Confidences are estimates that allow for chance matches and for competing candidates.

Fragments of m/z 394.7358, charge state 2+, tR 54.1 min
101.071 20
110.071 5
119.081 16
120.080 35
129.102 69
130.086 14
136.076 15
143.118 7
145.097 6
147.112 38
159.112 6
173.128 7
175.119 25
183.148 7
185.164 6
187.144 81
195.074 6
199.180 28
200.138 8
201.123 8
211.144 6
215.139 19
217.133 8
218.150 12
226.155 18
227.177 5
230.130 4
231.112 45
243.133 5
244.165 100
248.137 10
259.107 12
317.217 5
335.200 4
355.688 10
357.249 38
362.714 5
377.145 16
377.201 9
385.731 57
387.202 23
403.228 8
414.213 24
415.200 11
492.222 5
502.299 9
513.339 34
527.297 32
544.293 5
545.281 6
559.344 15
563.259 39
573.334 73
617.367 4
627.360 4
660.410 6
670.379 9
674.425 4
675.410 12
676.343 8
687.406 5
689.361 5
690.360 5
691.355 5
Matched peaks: y1 (147.112); y2 (244.165); y3 (357.249); y5 (513.339); y6 (660.410); y1-H2O (129.102); y1-NH3 (130.086); y2-H2O (226.155); b2-NH3 (259.107); b4-H2O (414.213); b4-NH3 (415.200); b5-H2O (527.297); a1 (101.071); a2 (248.137); precursor-H2O^2 (385.731); Imm-F (120.080)
Peptide call: QFGVLPK
Confidence: 99%
Mods: none | Theoretical neutral mass: 787.4592 Da | Mass error: -2.8 ppm | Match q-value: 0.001 | Order taken from the database: G3-V4

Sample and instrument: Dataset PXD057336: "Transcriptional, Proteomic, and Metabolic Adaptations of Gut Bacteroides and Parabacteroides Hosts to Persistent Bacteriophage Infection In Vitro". Proteins were proteolysed with trypsin. Measured on Orbitrap Exploris 480 (HCD).